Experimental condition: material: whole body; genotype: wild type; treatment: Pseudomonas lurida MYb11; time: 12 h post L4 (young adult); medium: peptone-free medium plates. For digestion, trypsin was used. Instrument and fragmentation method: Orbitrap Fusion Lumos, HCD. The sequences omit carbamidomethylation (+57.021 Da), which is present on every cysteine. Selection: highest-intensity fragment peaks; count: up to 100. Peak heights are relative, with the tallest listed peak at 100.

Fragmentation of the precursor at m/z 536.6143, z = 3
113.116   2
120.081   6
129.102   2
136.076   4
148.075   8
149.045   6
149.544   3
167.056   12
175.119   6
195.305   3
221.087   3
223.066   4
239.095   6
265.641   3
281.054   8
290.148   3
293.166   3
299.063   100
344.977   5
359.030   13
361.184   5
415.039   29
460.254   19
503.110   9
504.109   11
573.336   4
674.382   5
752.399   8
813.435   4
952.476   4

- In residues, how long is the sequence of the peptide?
  Number of residues: 15.

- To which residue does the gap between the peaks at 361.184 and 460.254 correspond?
  A residue mass of 99.068, that of valine (V), matches the observed gap of 99.070.

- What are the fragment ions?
  m/z 175.119: y1 +R
m/z 290.148: y2 +D
m/z 361.184: y3 +A
m/z 460.254: y4 +V
m/z 573.336: y5 +I
m/z 674.382: y6 +T
m/z 952.476: y8 +YD
m/z 136.076: immonium Y

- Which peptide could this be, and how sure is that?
  VSLGEAVYDTIVADR
Assignment confidence: secure, 99%

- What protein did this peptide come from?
  DFDF domain-containing protein (edc-3, Q21740), residues 351 to 365.